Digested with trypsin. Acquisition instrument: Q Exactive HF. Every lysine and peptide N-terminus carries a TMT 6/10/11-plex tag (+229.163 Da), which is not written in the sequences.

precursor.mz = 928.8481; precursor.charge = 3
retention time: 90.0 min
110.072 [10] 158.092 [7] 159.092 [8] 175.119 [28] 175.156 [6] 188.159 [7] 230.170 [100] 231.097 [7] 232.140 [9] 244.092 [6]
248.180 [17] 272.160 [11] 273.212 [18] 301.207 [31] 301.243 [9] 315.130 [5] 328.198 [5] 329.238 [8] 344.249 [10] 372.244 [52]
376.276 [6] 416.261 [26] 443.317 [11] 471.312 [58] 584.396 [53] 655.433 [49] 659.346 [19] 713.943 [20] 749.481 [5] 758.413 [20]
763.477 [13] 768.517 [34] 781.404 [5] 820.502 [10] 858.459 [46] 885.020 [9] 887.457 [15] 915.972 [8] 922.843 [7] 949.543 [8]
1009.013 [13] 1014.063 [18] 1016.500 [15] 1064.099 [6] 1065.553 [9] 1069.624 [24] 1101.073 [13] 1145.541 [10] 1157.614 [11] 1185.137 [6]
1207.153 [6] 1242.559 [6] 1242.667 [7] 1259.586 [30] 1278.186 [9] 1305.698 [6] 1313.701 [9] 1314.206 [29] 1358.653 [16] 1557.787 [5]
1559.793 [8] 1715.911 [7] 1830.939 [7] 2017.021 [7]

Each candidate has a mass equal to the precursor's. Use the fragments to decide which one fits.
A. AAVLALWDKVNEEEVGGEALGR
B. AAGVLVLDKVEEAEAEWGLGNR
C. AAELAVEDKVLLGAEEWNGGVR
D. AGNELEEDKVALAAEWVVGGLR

Candidate A, AAVLALWDKVNEEEVGGEALGR.

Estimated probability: 99%
Identified fragments: 175.119 [y(1) +R], 232.140 [y(2) +G], 416.261 [y(4) +AL], 659.346 [y(7) +GGE], 758.413 [y(8) +V], 887.457 [y(9) +E], 1016.500 [y(10) +E], 1145.541 [y(11) +E], 1259.586 [y(12) +N], 1358.653 [y(13) +V], 1715.911 [y(14) +K], 858.459 [y(14) 2+], 1830.939 [y(15) +D], 915.972 [y(15) 2+], 2017.021 [y(16) +W], 1009.013 [y(16) 2+], 1065.553 [y(17) 2+ +L], 1101.073 [y(18) 2+ +A], 1157.614 [y(19) 2+ +L], 1207.153 [y(20) 2+ +V], 1242.667 [y(21) 2+ +A], 301.207 [b(1) +A], 372.244 [b(2) +A], 471.312 [b(3) +V], 584.396 [b(4) +L], 655.433 [b(5) +A], 768.517 [b(6) +L], 1069.624 [b(8) +WD], 713.943 [b(9) 2+ +K], 763.477 [b(10) 2+ +V], 820.502 [b(11) 2+ +N], 885.020 [b(12) 2+ +E], 949.543 [b(13) 2+ +E], 1014.063 [b(14) 2+ +E], 1185.137 [b(18) 2+], 158.092 [y(1)-NH3], 328.198 [y(3)-NH3], 1242.559 [y(12)-NH3], 273.212 [a(1)], 344.249 [a(2)], 443.317 [a(3)], 922.843 [precursor-H2O 3+], 244.092 [NE internal], 315.130 [GGEA internal], 159.092 [imm W], 230.170 [tag ion]